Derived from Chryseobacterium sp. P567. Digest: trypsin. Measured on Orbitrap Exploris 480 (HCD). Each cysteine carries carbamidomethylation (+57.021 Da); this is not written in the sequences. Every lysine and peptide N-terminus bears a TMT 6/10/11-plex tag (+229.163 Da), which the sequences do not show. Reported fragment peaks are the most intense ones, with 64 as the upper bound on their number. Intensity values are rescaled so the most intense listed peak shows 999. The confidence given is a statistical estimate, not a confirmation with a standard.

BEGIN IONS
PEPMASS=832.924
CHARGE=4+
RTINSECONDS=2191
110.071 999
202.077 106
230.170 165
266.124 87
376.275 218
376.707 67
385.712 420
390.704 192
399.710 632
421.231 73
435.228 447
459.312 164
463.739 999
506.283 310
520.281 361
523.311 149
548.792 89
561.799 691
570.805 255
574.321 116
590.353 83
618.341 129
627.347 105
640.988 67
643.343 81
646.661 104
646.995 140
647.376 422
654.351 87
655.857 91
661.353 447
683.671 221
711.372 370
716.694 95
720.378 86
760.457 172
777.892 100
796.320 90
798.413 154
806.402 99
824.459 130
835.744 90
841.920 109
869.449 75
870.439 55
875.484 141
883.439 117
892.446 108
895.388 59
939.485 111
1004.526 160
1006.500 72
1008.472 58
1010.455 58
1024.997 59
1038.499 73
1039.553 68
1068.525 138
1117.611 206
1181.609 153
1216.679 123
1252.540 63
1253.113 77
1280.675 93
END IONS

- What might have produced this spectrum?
  #1 ICASHAGLTLGEDGATHQVLEDIGMM[Oxidation]K 0.98

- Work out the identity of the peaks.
  immonium H = 110.071; whole tag = 230.170; internal HQ = 266.124; y(1) = 376.275; b(5)-H2O 2+ = 390.704; b(5) 2+ = 399.710; b(6) 2+ = 435.228; y(2)-CH4SO = 459.312; b(7) 2+ = 463.739; y(2)-NH3 = 506.283; b(8) 2+ = 520.281; y(2) = 523.311; b(9)-H2O 2+ = 561.799; b(9) 2+ = 570.805; b(3) = 574.321; y(3)-CH4SO = 590.353; b(10)-H2O 2+ = 618.341; b(10) 2+ = 627.347; b(17) 3+ = 640.988; b(4)-H2O = 643.343; y(4)-CH4SO = 647.376; y(3) = 654.351; b(11) 2+ = 655.857; b(4) = 661.353; b(18) 3+ = 683.671; y(4) = 711.372; b(19) 3+ = 716.694; b(12) 2+ = 720.378; y(5)-CH4SO = 760.457; b(13) 2+ = 777.892; b(5) = 798.413; b(14) 2+ = 806.402; y(5) = 824.459; b(22) 3+ = 835.744; b(15) 2+ = 841.920; b(6) = 869.449; y(6)-CH4SO = 875.484; b(16)-H2O 2+ = 883.439; b(16) 2+ = 892.446; y(6) = 939.485; y(7)-CH4SO = 1004.526; y(17)-CH4SO 2+ = 1006.500; b(18) 2+ = 1024.997; y(17) 2+ = 1038.499; b(8) = 1039.553; y(7) = 1068.525; y(8)-CH4SO = 1117.611; y(8) = 1181.609; y(9)-CH4SO = 1216.679; b(22) 2+ = 1253.113; y(9) = 1280.675

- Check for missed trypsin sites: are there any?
  The peptide contains none.

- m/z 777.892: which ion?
  m/z 777.892, ion b(13) 2+, the first 13 residues (ICASHAGLTLGED), charge 2+.